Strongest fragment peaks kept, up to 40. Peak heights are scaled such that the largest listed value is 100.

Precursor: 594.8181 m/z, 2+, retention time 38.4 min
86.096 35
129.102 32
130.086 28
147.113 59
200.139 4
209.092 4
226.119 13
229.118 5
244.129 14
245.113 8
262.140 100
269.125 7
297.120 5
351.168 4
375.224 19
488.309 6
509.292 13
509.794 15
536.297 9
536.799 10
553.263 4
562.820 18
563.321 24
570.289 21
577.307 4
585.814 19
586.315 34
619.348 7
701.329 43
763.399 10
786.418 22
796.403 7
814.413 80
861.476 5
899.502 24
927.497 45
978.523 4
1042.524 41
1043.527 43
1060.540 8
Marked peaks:
y1 +K	147.113
y2 +D	262.140
y3 +I	375.224
y4 +L	488.309
y5 +M	619.348
y7 +IE	861.476
y8^2 +R	509.292
b4	570.289
b5 +M	701.329
b5^2	351.168
b6 +L	814.413
b7 +I	927.497
b8 +D	1042.524
y1-18	129.102
y1-17	130.086
y2-18	244.129
y2-17	245.113
b4-17	553.263
b6-18	796.403
a6	786.418
a7	899.502
p-18^2	585.814
int ID	229.118
imm L/I	86.096
y8^2+i	509.794
b8+i	1043.527
Candidates:
  (ac)-ERIEMLIDK | tentative, 60%
  another sequence or form | tentative, 40%

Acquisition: organism=Prevotella intermedia ATCC 25611 = DSM 20706. The sample: strain: ATCC 25611. Enzyme used for proteolysis: trypsin. Data were collected with HCD fragmentation on Orbitrap Fusion Lumos.